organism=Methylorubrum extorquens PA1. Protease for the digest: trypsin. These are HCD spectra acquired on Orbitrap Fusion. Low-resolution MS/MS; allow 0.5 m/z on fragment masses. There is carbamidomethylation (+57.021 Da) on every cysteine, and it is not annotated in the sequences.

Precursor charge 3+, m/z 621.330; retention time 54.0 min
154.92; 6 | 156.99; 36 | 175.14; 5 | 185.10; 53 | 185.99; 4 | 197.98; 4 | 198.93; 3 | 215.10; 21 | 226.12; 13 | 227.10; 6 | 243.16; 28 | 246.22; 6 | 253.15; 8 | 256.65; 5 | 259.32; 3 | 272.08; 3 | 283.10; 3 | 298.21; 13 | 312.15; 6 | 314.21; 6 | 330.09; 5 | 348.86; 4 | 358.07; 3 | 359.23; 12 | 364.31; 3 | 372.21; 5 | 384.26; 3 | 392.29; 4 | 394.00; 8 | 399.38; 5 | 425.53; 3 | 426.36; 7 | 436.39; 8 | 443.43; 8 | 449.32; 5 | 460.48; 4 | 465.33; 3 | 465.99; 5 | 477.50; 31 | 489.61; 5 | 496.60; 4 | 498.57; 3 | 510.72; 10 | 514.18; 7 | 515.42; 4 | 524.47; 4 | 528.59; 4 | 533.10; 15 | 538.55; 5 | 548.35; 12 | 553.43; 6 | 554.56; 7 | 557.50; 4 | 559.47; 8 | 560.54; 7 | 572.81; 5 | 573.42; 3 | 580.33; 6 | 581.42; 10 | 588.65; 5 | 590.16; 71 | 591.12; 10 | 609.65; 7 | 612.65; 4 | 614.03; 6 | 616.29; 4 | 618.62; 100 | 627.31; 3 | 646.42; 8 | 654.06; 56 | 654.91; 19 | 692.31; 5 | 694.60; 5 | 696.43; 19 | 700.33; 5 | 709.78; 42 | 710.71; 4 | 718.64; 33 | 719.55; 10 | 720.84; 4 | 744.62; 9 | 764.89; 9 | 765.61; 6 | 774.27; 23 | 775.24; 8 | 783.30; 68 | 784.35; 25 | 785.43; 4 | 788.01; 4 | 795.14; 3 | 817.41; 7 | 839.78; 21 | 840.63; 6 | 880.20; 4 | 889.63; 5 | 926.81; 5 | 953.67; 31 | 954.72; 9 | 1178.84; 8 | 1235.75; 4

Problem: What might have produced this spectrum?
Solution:
  ALLEEAGPQGLSHAEIAR: 0.99

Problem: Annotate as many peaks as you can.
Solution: 156.99 = a2 or y1-H2O, 175.14 = y1, 185.10 = b2, 246.22 = y2, 298.21 = b3, 359.23 = y3, 477.50 = y9++, 590.16 = y11++, 618.62 = y12++, 627.31 = b6, 654.06 = y13++, 696.43 = y6, 718.64 = y14++, 783.30 = y7 or y15++, 839.78 = y16++, 953.67 = y9, 954.72 = y9 isotope, 1235.75 = y12